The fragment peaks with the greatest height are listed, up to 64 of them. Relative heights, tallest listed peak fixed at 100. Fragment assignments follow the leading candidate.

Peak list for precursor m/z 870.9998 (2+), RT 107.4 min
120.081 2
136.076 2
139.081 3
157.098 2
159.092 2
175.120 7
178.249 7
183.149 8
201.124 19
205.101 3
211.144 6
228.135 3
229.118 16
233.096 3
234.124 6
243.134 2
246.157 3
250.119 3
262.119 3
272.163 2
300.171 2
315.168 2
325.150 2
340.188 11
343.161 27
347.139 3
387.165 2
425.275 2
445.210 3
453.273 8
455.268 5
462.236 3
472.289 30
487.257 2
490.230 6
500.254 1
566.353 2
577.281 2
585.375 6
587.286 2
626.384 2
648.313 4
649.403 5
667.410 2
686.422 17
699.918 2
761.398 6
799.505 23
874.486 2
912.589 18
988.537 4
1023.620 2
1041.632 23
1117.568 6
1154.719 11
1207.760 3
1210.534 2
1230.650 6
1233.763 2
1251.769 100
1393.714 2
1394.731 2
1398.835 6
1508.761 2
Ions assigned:
- 175.120: y1
- 472.289: y4
- 585.375: y5
- 686.422: y6
- 799.505: y7
- 912.589: y8
- 1041.632: y9
- 1154.719: y10
- 1251.769: y11
- 626.384: y11(2+)
- 1398.835: y12
- 699.918: y12(2+)
- 229.118: b2
- 343.161: b3
- 490.230: b4
- 587.286: b5
- 1023.620: y9-18
- 1233.763: y11-18
- 325.150: b3-18
- 201.124: a2
- 315.168: a3
- 462.236: a4
- 183.149: internal PI-28
- 211.144: internal PI
- 228.135: internal LN
- 234.124: internal NF-28
- 243.134: internal IE
- 262.119: internal NF
- 340.188: internal PIE
- 425.275: internal ITIP
- 453.273: internal PIEI
- 487.257: internal FPIE
- 566.353: internal PIEII
- 120.081: immonium F
What it could be:
#1 DLNFPIEIITIPTVR, 99%
Modified residues: none; Elemental formula: C81H133N19O23; Precursor mass error: +1.7 ppm; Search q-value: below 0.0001; Order taken from the database: D1-L2, P12-V14
Looks chimeric with: TMNYLENLLAMAEAR/2 at m/z 870.43, with b2 233.096, y2 246.157, b3 347.139, y5 577.281, y6 648.313, y7 761.398, y8 874.486, y10 1117.568, y11 1230.650, y12 1393.714

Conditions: Sample origin: Moorella thermoacetica ATCC 39073. Recorded for this sample: strain: ATCC 39073. The enzyme used for digestion was trypsin. Instrument used: Orbitrap Fusion Lumos. Fragmentation used: HCD.